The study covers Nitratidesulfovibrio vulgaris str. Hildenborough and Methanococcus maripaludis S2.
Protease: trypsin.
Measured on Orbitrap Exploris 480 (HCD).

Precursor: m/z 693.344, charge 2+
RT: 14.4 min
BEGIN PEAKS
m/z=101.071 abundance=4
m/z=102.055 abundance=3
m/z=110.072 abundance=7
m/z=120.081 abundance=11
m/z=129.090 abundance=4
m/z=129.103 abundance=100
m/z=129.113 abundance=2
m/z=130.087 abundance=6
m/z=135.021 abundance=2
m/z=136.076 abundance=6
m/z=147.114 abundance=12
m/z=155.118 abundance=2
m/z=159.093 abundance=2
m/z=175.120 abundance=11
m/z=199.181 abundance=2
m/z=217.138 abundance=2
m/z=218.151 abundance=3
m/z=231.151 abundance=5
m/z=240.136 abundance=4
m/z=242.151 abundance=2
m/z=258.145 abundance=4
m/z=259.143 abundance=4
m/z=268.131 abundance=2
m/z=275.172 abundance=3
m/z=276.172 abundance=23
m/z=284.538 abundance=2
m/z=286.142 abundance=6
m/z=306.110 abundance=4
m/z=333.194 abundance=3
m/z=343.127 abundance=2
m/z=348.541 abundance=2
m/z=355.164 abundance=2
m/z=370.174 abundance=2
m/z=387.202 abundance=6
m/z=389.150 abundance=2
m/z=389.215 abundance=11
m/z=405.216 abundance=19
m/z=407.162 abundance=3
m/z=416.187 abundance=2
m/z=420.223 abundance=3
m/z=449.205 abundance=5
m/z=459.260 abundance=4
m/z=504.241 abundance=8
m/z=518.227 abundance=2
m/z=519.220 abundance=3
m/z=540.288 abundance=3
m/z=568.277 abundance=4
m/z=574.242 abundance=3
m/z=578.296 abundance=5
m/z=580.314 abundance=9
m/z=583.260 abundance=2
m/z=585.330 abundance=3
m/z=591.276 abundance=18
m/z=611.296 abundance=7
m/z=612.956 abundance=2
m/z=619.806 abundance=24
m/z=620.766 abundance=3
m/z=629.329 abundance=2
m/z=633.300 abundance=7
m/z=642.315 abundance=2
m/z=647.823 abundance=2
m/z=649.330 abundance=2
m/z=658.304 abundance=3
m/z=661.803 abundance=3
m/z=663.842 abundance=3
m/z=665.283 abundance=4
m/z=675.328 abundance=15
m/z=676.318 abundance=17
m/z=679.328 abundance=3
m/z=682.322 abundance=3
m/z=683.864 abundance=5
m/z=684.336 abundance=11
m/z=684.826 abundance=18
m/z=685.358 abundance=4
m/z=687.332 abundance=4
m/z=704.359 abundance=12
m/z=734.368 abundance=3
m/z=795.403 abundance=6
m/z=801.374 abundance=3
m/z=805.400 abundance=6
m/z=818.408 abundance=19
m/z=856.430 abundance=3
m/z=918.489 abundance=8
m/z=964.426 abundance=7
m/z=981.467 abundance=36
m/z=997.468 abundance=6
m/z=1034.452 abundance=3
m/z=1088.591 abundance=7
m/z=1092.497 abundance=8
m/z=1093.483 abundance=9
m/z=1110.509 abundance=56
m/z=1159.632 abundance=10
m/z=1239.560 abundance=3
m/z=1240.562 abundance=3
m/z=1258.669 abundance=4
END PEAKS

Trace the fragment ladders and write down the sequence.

The uncharged mass of the precursor at m/z 693.344 (2+) is 1384.673 Da.

For the y series, read from the C-terminus and start from water plus a proton (19.018):
y1 147.114: +128.096 = K
y2 275.172: +128.058 = Q
y3 389.215: +114.043 = N
y4 504.241: +115.026 = D
y5 591.276: +87.035 = S
y6 704.359: +113.083 = L/I
y7 818.408: +114.049 = N
y8 981.467: +163.059 = Y
y9 1110.509: +129.042 = E
From the last y ion up to MH+: 275.17 = a gap consistent with F + K

b series, read from the N-terminus, beginning at a proton (1.007):
b2 276.172: +275.165 = a gap consistent with F + K
b3 405.216: +129.044 = E
b4 568.277: +163.061 = Y
b5 682.322: +114.045 = N
b6 795.403: +113.081 = L/I
b8 997.468: +202.065 = a gap consistent with A + M, or C + V, or D + S
b10 1239.560: +242.092 = a gap consistent with N + Q
Taking water and the last b ion from MH+ leaves 128.11 = K

What the steps support is <275.165>EYNLSDNQK; they leave the rest open. Any L could be I.

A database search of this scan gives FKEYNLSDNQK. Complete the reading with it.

275.165 Da is FK, whose residues add up to 275.163.
Total: 1384.662 Da calculated, 1384.673 Da from the precursor.

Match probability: 99%
Identified fragments:
* 147.11 = y(1)
* 275.17 = y(2)
* 389.22 = y(3)
* 504.24 = y(4)
* 591.28 = y(5)
* 704.36 = y(6)
* 818.41 = y(7)
* 981.47 = y(8)
* 1110.51 = y(9)
* 619.81 = y(10)^2
* 276.17 = b(2)
* 405.22 = b(3)
* 568.28 = b(4)
* 682.32 = b(5)
* 795.40 = b(6)
* 997.47 = b(8)
* 1239.56 = b(10)
* 129.10 = y(1)-H2O
* 130.09 = y(1)-NH3
* 258.15 = y(2)-NH3
* 574.24 = y(5)-NH3
* 687.33 = y(6)-NH3
* 801.37 = y(7)-NH3
* 964.43 = y(8)-NH3
* 1092.50 = y(9)-H2O
* 611.30 = y(10)-NH3^2
* 259.14 = b(2)-NH3
* 387.20 = b(3)-H2O
* 1093.48 = b(9)-H2O
* 684.34 = p-H2O^2
* 684.83 = p-NH3^2
* 101.07 = immonium Q
* 102.06 = immonium E
* 120.08 = immonium F
* 136.08 = immonium Y
* 1240.56 = b(10) 13C